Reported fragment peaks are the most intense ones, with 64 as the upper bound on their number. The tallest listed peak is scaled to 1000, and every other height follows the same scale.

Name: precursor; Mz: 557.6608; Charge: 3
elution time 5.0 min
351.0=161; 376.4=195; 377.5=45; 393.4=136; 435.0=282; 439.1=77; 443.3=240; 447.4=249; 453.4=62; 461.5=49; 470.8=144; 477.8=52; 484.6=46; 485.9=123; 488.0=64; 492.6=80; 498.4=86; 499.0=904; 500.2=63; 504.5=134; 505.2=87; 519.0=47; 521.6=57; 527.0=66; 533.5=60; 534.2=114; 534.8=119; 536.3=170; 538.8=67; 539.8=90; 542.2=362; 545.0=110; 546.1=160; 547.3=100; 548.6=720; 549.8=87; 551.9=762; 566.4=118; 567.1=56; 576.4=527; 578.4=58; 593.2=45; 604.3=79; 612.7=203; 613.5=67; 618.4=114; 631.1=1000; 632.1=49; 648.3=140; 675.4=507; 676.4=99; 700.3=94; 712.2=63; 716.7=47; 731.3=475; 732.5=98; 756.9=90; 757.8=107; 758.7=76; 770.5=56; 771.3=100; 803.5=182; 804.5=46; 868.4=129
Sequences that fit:
* [TMT6plex]-TGMVIHQVEAK[TMT6plex] (confidence 99%)
Modified residues: a TMT 6/10/11-plex tag on the N-terminus and a TMT 6/10/11-plex tag on K11 | Formula: C68[13C]8H129N17[15N]2O20S | Share of listed intensity explained: 53% | Source protein: Spindlin-1 (Spin1, Q61142) | Measured neutral mass: 1669.961 Da
Peak assignments: y1 = 376.4, y1 isotope = 377.5, b6 2+ = 435.0, y2 = 447.4, y6 2+ = 470.8, b7 2+ = 499.0, b8 2+ = 548.6, p-H2O 3+ = 551.9, y3 = 576.4, b9 2+ = 612.7, b4 = 618.4, b10 2+ = 648.3, y4 = 675.4, y4 isotope = 676.4, b5 = 731.3, b5 isotope = 732.5, y5 = 803.5, y5 isotope = 804.5, b6 = 868.4

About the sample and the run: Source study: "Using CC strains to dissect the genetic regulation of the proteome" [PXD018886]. Species: Mus musculus. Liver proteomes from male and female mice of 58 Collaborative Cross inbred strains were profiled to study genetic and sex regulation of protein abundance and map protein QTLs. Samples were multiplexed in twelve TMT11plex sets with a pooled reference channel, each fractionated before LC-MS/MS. Protease: trypsin. MS2 spectra: CID, acquired on Orbitrap Fusion Lumos. Expect fragment mass errors of up to 0.5 m/z.